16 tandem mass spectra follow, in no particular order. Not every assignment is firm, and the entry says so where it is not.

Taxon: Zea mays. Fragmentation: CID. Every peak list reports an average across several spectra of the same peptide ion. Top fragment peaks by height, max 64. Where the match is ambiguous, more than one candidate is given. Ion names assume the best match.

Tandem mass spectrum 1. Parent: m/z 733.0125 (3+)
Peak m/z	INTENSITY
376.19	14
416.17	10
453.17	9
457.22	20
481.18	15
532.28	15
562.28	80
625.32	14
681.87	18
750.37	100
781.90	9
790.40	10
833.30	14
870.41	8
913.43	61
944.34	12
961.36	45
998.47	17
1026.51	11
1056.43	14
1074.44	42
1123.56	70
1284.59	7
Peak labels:
750.37 y6
913.43 y7 +Y
457.22 y7^2+
1026.51 y8 +I
1123.56 y9 +P
562.28 y9^2+
416.17 b4
833.30 b7 +EC(cam)Q
961.36 b9 +AG
1074.44 b10 +L
944.34 b9-17
1056.43 b10-18
First choice: ESQAEC(cam)QAGLPIYPYDSLR
Certainty: 0.90
Molecular formula: C95H145N25O33S
Bond coverage: 7 of 18

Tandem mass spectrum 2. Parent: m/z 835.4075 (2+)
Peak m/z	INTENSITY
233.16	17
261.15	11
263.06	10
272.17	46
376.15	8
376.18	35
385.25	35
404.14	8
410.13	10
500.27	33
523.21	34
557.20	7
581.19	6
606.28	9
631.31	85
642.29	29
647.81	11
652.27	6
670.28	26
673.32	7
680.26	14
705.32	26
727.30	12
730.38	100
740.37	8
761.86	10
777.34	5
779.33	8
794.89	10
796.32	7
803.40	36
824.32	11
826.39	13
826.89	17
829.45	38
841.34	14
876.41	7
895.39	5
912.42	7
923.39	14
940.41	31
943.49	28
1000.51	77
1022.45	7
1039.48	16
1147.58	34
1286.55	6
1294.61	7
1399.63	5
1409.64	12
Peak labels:
272.17 y2 +PR
385.25 y3 +I
500.27 y4 +D
631.31 y5 +M
730.38 y6 +V
829.45 y7 +V
943.49 y8 +N
1000.51 y9 +G
1147.58 y10 +F
1294.61 y11 +M(ox)
647.81 y11^2+
1409.64 y12 +D
705.32 y12^2+
761.86 y13^2+ +L
261.15 b2 +FL
376.18 b3 +D
523.21 b4 +M(ox)
670.28 b5 +F
727.30 b6 +G
841.34 b7 +N
940.41 b8 +V
1039.48 b9 +V
673.32 y12-64^2+
606.28 b5-64
652.27 b5-18
777.34 b7-64
824.32 b7-17
876.41 b8-64
923.39 b8-17
1022.45 b9-17
233.16 a2
642.29 a5
912.42 a8
803.40 prec-64^2+
826.39 prec-18^2+
826.89 prec-17^2+
263.06 internal-DM(ox)
376.15 internal-LDM(ox)
410.13 internal-DM(ox)F
First choice: FLDM(ox)FGNVVMDIPR
Certainty: 0.99
Molecular formula: C75H116N18O21S2
Bond coverage: 12 of 13
Protein: Pyruvate, phosphate dikinase 1, chloroplastic (PPDK1, P11155)

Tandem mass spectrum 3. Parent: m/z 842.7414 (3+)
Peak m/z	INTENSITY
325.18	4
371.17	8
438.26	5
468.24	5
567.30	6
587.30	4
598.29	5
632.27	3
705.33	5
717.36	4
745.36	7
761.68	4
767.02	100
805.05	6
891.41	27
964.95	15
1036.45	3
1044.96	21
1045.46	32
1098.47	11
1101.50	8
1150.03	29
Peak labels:
587.30 y5
705.33 y13^2+
891.41 y16^2+ +PQF
964.95 y17^2+ +F
1044.96 y18^2+ +C(cam)
1101.50 y19^2+ +I
1150.03 y20^2+ +P
767.02 y20^3+
325.18 b4
438.26 b5 +I
598.29 b6 +C(cam)
745.36 b7 +F
1036.45 y18-17^2+
717.36 a7
371.17 internal-PIC(cam)
1045.46 y18^2+ iso1
First choice: GGIPIC(cam)FPQFGSHGNLEQHGFAR
Certainty: 0.90
Molecular formula: C113H164N34O31S
Bond coverage: 7 of 22

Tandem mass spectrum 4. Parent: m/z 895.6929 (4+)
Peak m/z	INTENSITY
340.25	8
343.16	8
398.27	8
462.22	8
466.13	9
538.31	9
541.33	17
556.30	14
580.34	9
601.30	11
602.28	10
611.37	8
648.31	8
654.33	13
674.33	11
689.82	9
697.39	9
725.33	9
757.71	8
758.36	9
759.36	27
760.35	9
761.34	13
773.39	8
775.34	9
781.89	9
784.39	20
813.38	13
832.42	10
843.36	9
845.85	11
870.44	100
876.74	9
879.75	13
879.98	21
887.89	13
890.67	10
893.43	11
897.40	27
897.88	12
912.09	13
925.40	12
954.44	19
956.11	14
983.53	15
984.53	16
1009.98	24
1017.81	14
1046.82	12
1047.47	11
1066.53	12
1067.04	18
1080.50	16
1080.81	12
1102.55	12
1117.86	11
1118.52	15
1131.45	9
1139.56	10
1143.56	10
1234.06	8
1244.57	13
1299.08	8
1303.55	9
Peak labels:
674.33 y6
773.39 y7 +V
870.44 y8 +P
983.53 y9 +L
1143.56 y10 +C(cam)
761.34 b6
832.42 b15^2+
1009.98 b18^2+ +ELL
1066.53 b19^2+ +I
1299.08 b23^2+
775.34 b14-17^2+
887.89 b16-18^2+
340.25 internal-LLI
466.13 internal-AM(ox)SC(cam)
984.53 y9 iso1
1067.04 b19^2+ iso1
First choice: FGQQWNYGLEAGSKPELLIAM(ox)SC(cam)LPVTEAEPK
Certainty: 0.90
Molecular formula: C160H247N39O50S2
Bond coverage: 9 of 31

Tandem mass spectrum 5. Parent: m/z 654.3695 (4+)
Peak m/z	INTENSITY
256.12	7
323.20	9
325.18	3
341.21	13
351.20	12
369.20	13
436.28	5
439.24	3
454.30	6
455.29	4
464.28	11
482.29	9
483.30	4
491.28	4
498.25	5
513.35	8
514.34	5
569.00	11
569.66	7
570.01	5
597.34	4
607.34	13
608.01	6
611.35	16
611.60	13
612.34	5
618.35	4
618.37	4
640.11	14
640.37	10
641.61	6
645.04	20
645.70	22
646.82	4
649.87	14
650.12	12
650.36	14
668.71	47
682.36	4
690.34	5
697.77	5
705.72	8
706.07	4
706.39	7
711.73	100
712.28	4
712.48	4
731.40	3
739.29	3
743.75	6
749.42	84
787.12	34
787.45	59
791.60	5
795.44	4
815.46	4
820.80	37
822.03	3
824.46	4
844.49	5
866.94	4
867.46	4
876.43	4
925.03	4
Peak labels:
513.35 y4
618.37 y10^2+
569.00 y14^3+
607.34 y15^3+ +D
645.04 y16^3+ +L
668.71 y17^3+ +A
711.73 y18^3+ +E
749.42 y19^3+ +L
787.12 y20^3+ +L
820.80 y21^3+ +T
640.11 y22^4+ +P
256.12 b3 +GPT
369.20 b4 +L
482.29 b5 +L
611.35 b6 +E
731.40 y12-17^2+
787.45 y13-18^2+
844.49 y14-17^2+
351.20 b4-18
464.28 b5-18
815.46 b15-17^2+
454.30 a5
649.87 prec-18^4+
650.12 prec-17^4+
455.29 internal-LDLI
483.30 b5 iso1
612.34 b6 iso1
640.37 y22^4+ iso1
650.36 prec-17^4+ iso1
First choice: GPTLLEALDLINEPK(ac)RPSDKPLR
Certainty: 0.80
Could also be: another sequence or form, 0.20

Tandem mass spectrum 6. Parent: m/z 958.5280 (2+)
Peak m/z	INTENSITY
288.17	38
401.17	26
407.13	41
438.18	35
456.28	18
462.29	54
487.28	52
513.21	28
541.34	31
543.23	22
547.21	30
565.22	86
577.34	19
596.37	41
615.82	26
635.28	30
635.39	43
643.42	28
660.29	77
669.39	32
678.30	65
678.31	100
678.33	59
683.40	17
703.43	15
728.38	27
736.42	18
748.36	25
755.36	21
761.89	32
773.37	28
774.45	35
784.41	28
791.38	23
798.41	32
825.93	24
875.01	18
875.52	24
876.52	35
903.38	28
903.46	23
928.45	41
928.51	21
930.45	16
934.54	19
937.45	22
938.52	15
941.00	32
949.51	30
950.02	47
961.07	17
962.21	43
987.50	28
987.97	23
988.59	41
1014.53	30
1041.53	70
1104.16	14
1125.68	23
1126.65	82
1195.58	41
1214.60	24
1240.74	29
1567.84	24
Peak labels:
462.29 y4
703.43 y6 +QL
774.45 y7 +A
875.52 y8 +T
988.59 y9 +I
1125.68 y10 +H
565.22 b6
678.31 b7 +L
791.38 b8 +L
928.45 b9 +H
1041.53 b10 +I
1567.84 b15
784.41 b15^2+
547.21 b6-18
660.29 b7-18
773.37 b8-18
1195.58 b12-18
825.93 b16-18^2+
949.51 prec-18^2+
950.02 prec-17^2+
456.28 internal-QLLT
First choice: GSDFGTLLHITAQLLTTK
Certainty: 0.99
Molecular formula: C86H142N22O27
Bond coverage: 9 of 17

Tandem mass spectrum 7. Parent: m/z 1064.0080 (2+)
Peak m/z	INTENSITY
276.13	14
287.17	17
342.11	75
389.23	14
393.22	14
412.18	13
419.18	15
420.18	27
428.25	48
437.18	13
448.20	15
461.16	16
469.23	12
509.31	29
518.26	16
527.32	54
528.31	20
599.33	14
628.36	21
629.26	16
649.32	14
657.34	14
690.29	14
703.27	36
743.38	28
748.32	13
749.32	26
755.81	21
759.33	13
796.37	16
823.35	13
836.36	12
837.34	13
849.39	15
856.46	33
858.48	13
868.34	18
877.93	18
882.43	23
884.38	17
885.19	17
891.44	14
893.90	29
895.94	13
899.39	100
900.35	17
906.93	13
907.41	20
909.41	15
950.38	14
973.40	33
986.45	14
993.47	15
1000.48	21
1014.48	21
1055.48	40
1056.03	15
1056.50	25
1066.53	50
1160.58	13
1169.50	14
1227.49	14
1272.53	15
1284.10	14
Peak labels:
419.18 y3 +NER(cit)
796.37 y6 +TYI
906.93 y16^2+
428.25 b5
527.32 b6 +V
628.36 b7 +T
743.38 b8 +D
856.46 b9 +L
836.36 y7-17
950.38 y8-18
509.31 b6-18
1055.48 prec-17^2+
First choice: GGSLLVTDLDSTN(deam)GTYINER(cit)
Certainty: 0.85
Could also be: another sequence or form, 0.15
Molecular formula: C89H143N23O37
Bond coverage: 8 of 19

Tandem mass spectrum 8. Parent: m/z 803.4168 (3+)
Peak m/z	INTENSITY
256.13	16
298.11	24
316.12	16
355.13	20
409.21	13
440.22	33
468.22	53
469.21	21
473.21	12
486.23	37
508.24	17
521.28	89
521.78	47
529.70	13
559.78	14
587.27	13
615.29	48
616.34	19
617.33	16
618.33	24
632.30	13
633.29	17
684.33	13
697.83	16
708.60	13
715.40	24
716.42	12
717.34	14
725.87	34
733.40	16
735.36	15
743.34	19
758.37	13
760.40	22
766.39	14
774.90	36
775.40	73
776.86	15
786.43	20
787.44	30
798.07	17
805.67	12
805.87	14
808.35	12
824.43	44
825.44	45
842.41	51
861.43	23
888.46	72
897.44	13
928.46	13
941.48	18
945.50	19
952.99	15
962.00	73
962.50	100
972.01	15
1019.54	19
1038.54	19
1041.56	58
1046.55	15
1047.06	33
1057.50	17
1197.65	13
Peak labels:
616.34 y5
715.40 y6 +V
786.43 y7 +A
1041.56 y10 +PSA
521.28 y10^2+
1197.65 y12 +GV
774.90 y15^2+ +VN(deam)H
824.43 y16^2+ +V
888.46 y17^2+ +Q
962.00 y18^2+ +F
1047.06 y20^2+ +GL
760.40 y21^3+ +W
316.12 b2 +EW
486.23 b4 +GL
633.29 b5 +F
684.33 b12^2+
766.39 y15-17^2+
952.99 y18-18^2+
1038.54 y20-17^2+
298.11 b2-18
355.13 b3-18
468.22 b4-18
615.29 b5-18
743.34 b6-18
842.41 b7-18
941.48 b8-18
1057.50 b9-17
256.13 internal-PSA
469.21 b4-18 iso1
521.78 y10^2+ iso1
962.50 y18^2+ iso1
First choice: EWGLFQVVN(deam)HGVPSAAVAELQR
Certainty: 0.90
Molecular formula: C109H166N30O32
Bond coverage: 11 of 21

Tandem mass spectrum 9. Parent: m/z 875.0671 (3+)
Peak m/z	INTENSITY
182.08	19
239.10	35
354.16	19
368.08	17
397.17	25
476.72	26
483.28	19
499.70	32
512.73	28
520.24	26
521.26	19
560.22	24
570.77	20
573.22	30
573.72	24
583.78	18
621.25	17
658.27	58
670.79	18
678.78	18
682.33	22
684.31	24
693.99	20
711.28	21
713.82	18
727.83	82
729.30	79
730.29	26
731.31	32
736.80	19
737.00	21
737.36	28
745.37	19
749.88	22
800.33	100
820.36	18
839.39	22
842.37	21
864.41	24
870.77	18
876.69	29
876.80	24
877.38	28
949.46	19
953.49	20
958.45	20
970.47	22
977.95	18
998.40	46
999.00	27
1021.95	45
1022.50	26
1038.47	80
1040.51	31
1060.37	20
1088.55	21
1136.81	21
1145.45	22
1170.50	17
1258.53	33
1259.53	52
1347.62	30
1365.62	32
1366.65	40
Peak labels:
182.08 y1 +Y
239.10 y2 +G
397.17 y4 +AS
684.31 y7 +TSV
1038.47 y10 +PWA
729.30 b7
800.33 b8 +A
1145.45 b11 +SEE
1258.53 b12 +L
1347.62 y13-18
998.40 b10-18
682.33 internal-PVMPWA
730.29 b7 iso1
First choice: EQEEAAAASEELPVMPWATSVASGY
Certainty: 0.90
Molecular formula: C114H171N27O42S
Bond coverage: 9 of 24
Protein: NADP-dependent malic enzyme, chloroplastic (MOD1, P16243)

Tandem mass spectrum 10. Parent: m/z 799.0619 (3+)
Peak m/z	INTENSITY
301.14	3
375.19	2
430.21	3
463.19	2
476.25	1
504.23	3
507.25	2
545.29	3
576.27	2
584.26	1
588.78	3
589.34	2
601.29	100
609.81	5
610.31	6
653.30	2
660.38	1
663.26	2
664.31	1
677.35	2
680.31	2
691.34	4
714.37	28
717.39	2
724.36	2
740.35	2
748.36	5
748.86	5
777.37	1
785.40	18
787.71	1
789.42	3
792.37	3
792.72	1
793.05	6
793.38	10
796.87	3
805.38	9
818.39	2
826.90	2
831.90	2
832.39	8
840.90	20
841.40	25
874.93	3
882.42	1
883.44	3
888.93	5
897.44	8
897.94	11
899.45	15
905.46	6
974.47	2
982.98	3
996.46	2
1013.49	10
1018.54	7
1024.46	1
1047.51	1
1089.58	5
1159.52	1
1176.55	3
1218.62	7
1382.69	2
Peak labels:
375.19 y3 +AER
504.23 y4 +E
601.29 y5 +P
301.14 y5^2+
714.37 y6 +I
785.40 y7 +A
899.45 y8 +N
430.21 b4
664.31 b6 +PH
792.37 b7 +Q
905.46 b8 +I
1018.54 b9 +I
1089.58 b10 +A
545.29 b10^2+
1218.62 b11 +E
609.81 b11^2+
691.34 b12^2+ +Y
841.40 b15^2+ +N(deam)NA
584.26 y5-17
882.42 y8-17
996.46 y9-18
1159.52 y10-18
680.31 y12-18^2+
974.47 y17-18^2+
796.87 b14-18^2+
832.39 b15-18^2+
888.93 b16-18^2+
793.05 prec-18^3+
793.38 prec-17^3+
476.25 internal-LQPH
589.34 internal-PHQII
660.38 internal-PHQIIA
610.31 b11^2+ iso1
First choice: GMLQPHQIIAEYN(deam)NAIPEAER
Certainty: 0.98
Molecular formula: C104H163N29O34S
Bond coverage: 14 of 20
Protein: Sucrose synthase 2 (SUS1, P49036)

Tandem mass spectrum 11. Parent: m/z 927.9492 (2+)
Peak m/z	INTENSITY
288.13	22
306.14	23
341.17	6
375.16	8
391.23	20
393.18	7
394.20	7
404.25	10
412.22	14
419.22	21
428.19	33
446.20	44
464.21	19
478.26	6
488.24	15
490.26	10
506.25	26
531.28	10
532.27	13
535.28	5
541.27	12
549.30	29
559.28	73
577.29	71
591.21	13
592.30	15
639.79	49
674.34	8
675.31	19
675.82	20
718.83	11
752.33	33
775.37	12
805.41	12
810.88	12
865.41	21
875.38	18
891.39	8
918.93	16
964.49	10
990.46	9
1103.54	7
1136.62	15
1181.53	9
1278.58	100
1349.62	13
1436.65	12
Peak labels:
404.25 y4
535.28 y5 +M
592.30 y6 +G
752.33 y7 +C(cam)
865.41 y8 +I
964.49 y9 +V
1181.53 y11 +GC(cam)
1278.58 y12 +P
639.79 y12^2+
1349.62 y13 +A
675.31 y13^2+
1436.65 y14 +S
718.83 y14^2+
775.37 y15^2+ +L
810.88 y16^2+ +A
306.14 b3 +FSA
419.22 b4 +L
506.25 b5 +S
577.29 b6 +A
674.34 b7 +P
891.39 b9 +GC(cam)
990.46 b10 +V
1103.54 b11 +I
288.13 b3-18
488.24 b5-18
559.28 b6-18
391.23 a4
478.26 a5
549.30 a6
918.93 prec-18^2+
675.82 y13^2+ iso1
First choice: FSALSAPGC(cam)VIC(cam)GMGSIK
Certainty: 0.99
Molecular formula: C79H131N21O24S3
Bond coverage: 12 of 17

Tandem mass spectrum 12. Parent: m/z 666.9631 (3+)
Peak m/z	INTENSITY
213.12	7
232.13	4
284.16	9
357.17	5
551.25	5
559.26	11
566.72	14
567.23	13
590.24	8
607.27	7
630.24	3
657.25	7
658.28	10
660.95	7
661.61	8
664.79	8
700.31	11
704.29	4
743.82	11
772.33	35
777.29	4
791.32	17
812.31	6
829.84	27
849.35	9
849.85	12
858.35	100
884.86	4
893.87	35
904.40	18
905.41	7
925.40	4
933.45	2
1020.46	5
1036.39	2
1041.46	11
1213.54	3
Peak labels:
590.24 y5
704.29 y6 +N
791.32 y7 +S
904.40 y8 +L
1041.46 y9 +H
1213.54 y11 +TA
607.27 y11^2+
664.79 y12^2+ +D
700.31 y13^2+ +A
743.82 y14^2+ +S
772.33 y15^2+ +G
829.84 y16^2+ +D
858.35 y17^2+ +G
893.87 y18^2+ +A
213.12 b2 +(ac)-GL
284.16 b3 +A
849.35 y17-18^2+
849.85 y17-17^2+
884.86 y18-18^2+
660.95 prec-18^3+
357.17 internal-LAGD
905.41 y8 iso1
First choice: (ac)-GLAGDGSADTAHLSNNEN(deam)GR
Certainty: 0.90
Could also be: (ac)-GLAGDGSADTAHLSNN(deam)ENGR, 0.10
The site of the modification is ambiguous.
Molecular formula: C78H123N27O35
Bond coverage: 13 of 19

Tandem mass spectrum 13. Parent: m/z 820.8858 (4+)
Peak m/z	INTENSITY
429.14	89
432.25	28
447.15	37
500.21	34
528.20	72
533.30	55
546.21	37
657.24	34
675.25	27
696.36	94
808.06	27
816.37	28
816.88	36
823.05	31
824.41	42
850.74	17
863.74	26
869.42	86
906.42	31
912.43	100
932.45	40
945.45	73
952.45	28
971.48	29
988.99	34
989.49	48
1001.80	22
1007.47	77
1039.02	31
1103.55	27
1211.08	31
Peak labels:
432.25 y4
533.30 y5 +T
696.36 y6 +Y
824.41 y7 +Q
971.48 y8 +F
932.45 y16^2+
988.99 y17^2+ +I
1211.08 y21^2+
869.42 y23^3+ +GQ
912.43 y24^3+ +E
945.45 y25^3+ +V
1007.47 y27^3+ +GE
447.15 b4
546.21 b5 +V
675.25 b6 +E
429.14 b4-18
528.20 b5-18
657.24 b6-18
816.37 prec-18^4+
989.49 y17^2+ iso1
First choice: EMGEVEGQSEEVIFDHLHATAFQYTSLGR
Certainty: 0.90
Molecular formula: C143H214N38O49S
Bond coverage: 12 of 28

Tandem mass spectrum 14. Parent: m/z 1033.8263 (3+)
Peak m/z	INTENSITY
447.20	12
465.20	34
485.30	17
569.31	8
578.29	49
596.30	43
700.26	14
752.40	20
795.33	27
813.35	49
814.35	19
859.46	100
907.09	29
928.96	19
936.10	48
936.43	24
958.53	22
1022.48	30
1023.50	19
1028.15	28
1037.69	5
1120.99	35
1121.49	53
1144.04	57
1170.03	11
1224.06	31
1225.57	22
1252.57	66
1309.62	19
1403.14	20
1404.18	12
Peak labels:
485.30 y5
859.46 y9
958.53 y10 +V
928.96 y17^2+
1144.04 y21^2+
1224.06 y22^2+ +C(cam)
1252.57 y23^2+ +G
1403.14 y26^2+ +STI
596.30 b5
813.35 b7 +GC(cam)
1120.99 b19^2+
465.20 b4-18
578.29 b5-18
795.33 b7-18
1028.15 prec-17^3+
814.35 b7 iso1
1121.49 b19^2+ iso1
First choice: FFSTIGC(cam)PFGEGC(cam)HFLHFVPGGYPAVAK
Certainty: 0.90
Molecular formula: C147H203N35O36S2
Bond coverage: 8 of 27

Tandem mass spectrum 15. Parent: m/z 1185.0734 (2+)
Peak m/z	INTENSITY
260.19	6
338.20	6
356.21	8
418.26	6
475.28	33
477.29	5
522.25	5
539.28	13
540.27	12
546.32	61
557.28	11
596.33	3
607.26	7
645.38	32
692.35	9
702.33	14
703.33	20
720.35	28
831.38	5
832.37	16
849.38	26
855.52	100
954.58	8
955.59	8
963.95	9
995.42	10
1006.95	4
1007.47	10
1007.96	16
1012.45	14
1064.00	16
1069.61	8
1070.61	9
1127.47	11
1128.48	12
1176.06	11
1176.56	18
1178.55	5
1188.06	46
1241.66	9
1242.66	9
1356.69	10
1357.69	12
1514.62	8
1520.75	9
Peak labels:
260.19 y2 +LK
418.26 y4 +SA
475.28 y5 +G
546.32 y6 +A
645.38 y7 +V
855.52 y9 +PI
954.58 y10 +V
1069.61 y11 +D
1241.66 y13 +GD
1356.69 y14 +D
963.95 y18^2+
1007.47 y19^2+ +S
1064.00 y20^2+ +L
356.21 b3 +ELL
1128.48 b9
1514.62 b13
338.20 b3-18
540.27 b5-18
703.33 b6-18
832.37 b7-18
995.42 b8-18
1176.06 prec-18^2+
1176.56 prec-17^2+
955.59 y10 iso1
1007.96 y19^2+ iso1
1070.61 y11 iso1
1242.66 y13 iso1
1357.69 y14 iso1
First choice: ELLSN(deam)YEYDGDDVPIVAGSALK
Certainty: 0.99
Molecular formula: C105H161N23O39
Bond coverage: 13 of 21

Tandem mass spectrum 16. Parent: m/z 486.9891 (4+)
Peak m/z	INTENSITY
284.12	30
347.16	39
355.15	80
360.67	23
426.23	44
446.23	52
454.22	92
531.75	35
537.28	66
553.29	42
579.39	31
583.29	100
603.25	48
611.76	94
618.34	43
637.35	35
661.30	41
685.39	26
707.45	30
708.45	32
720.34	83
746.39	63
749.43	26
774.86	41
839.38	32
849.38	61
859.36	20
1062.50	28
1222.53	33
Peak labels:
347.16 y3 +GDR
446.23 y4 +V
583.29 y5 +H
720.34 y6 +H
360.67 y6^2+
849.38 y7 +E
1062.50 y9 +NV
531.75 y9^2+
1222.53 y10 +C(cam)
611.76 y10^2+
661.30 y11^2+ +V
774.86 y14^2+ +GAV
839.38 y15^2+ +E
454.22 b5
603.25 y10-17^2+
426.23 a5
284.12 internal-PEG
355.15 internal-PEGA
553.29 internal-PEGAVV
First choice: GIPEGAVVC(cam)NVEHHVGDR
Certainty: 0.99
Molecular formula: C81H129N27O27S
Bond coverage: 11 of 17